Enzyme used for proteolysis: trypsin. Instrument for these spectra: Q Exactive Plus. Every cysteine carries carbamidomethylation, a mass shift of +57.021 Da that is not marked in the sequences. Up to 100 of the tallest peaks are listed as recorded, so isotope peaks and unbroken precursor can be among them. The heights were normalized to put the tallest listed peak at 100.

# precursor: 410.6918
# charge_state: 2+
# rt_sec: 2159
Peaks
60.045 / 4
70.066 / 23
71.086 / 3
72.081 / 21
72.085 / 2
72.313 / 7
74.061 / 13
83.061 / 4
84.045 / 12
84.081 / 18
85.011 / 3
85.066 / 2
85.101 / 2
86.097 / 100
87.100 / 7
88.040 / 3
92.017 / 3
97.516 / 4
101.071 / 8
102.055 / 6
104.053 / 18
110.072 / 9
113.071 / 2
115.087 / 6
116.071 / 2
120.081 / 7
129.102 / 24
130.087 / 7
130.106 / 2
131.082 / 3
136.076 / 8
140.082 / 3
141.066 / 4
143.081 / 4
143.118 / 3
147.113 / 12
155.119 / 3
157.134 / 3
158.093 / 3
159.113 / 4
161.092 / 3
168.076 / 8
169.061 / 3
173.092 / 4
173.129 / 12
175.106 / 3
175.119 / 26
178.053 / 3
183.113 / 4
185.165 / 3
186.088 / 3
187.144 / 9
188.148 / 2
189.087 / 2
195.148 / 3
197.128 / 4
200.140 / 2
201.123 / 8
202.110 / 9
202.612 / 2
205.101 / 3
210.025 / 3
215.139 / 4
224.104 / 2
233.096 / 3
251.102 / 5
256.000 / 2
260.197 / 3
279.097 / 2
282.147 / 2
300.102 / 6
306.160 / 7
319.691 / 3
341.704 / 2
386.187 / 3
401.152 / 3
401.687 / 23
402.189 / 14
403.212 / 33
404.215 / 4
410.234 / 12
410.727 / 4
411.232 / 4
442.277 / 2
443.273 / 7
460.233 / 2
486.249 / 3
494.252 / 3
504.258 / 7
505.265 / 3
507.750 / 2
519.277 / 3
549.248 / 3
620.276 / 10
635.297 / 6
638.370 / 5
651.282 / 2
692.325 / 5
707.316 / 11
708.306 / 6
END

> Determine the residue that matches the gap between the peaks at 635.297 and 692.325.
The residue mass of glycine (G) is 57.021, which matches the gap of 57.028.

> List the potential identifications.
{"QGMTPMR": "90%"}

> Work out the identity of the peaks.
  70.07 immonium P
  74.06 immonium T
  84.05 immonium Q-NH3
  101.07 a1
  104.05 immonium M
  158.09 a2
  168.08 b2-H2O
  169.06 b2-NH3
  175.12 y1
  186.09 b2
  300.10 b3-NH3
  306.16 y2
  386.19 y3-NH3
  401.15 b4-NH3
  401.69 parent-H2O++
  402.19 parent-H2O++ isotope
  403.21 y3
  404.22 y3 isotope
  486.25 y4-H2O
  504.26 y4
  505.27 y4 isotope
  635.30 y5
  692.33 y6

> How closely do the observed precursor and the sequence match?
The mass error is -5.0 ppm, as the calculated m/z is 410.6938.

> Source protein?
Cell division cycle 5-like protein (CDC5, P92948), residues 346 to 352 (other genes whose proteins hold it: 1).

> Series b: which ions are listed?
b2.